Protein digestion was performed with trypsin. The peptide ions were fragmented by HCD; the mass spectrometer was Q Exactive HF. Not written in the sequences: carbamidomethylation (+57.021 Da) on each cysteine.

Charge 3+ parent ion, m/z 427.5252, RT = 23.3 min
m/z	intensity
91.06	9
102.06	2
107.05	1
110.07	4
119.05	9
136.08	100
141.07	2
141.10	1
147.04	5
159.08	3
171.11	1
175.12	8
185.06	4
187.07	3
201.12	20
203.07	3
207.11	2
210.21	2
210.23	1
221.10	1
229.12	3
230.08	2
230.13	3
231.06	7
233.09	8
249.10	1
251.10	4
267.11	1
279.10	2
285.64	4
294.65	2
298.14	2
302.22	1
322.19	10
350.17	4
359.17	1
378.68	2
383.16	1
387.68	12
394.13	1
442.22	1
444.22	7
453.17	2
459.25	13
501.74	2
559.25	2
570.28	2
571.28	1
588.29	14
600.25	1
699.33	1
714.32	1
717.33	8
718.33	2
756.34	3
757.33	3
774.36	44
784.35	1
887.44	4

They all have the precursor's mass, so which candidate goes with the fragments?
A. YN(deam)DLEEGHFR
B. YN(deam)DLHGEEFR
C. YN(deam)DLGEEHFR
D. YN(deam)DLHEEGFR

Result: C, YN(deam)DLGEEHFR. b and y ions matched to peaks: 12 for A, 10 for B, 16 for C and 10 for D.

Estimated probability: 99%
What each peak is:
102.06: imm. E
110.07: imm. H
136.08: imm. Y
159.08: int(GE-CO)
171.11: int(LG)
175.12: y1
187.07: int(GE)
201.12: int(DL-CO)
203.07: int(N(deam)D-CO)
229.12: int(DL)
230.13: y3 2+
231.06: int(N(deam)D)
249.10: int(EH-H2O)
251.10: a2
267.11: int(EH)
279.10: b2
285.64: y4-H2O 2+
294.65: y4 2+
322.19: y2
350.17: y5-H2O 2+
359.17: y5 2+
378.68: y6-H2O 2+
387.68: y6 2+
394.13: b3
442.22: y3-NH3
444.22: y7 2+
453.17: int(GEEH)
459.25: y3
501.74: y8 2+
559.25: y9 2+
570.28: y4-H2O
588.29: y4
699.33: y5-H2O
717.33: y5
756.34: y6-H2O
757.33: y6-NH3
774.36: y6
887.44: y7